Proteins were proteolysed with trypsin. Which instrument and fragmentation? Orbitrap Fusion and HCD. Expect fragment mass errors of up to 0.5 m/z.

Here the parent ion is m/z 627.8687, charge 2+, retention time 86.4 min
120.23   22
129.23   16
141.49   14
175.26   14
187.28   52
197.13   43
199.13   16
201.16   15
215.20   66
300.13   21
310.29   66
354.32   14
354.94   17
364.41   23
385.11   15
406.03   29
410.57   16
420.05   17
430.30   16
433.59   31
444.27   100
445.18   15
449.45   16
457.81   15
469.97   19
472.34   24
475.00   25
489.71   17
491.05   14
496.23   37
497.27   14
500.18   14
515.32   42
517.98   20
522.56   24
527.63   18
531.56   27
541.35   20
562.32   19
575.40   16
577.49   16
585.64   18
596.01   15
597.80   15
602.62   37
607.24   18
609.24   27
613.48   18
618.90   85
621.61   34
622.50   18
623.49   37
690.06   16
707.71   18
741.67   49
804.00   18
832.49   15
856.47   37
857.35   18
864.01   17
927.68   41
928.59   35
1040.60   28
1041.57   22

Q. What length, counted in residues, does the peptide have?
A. Residues: 12.

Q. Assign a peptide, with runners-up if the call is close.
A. LTLADLIAPAEK
How sure: 99%

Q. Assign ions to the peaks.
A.
- 129.23: y1-H2O
- 187.28: a2
- 197.13: b2-H2O
- 215.20: b2
- 310.29: b3-H2O
- 444.27: y4
- 445.18: y4 isotope
- 496.23: b5-H2O
- 515.32: y5
- 618.90: precursor-H2O++
- 741.67: y7
- 856.47: y8
- 857.35: y8 isotope
- 927.68: y9
- 1040.60: y10
- 1041.57: y10 isotope

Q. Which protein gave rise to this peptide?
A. Glutathione hydrolase proenzyme (BK022_10410, A0A1S1P603), residues 194 to 205 (shared; other genes: 1).

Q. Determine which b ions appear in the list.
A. b2.

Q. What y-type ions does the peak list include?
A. y4, y5, y7, y8, y9 and y10.

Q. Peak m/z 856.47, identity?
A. That peak, m/z 856.47, is y8: the last 8 residues (DLIAPAEK), charge 1+.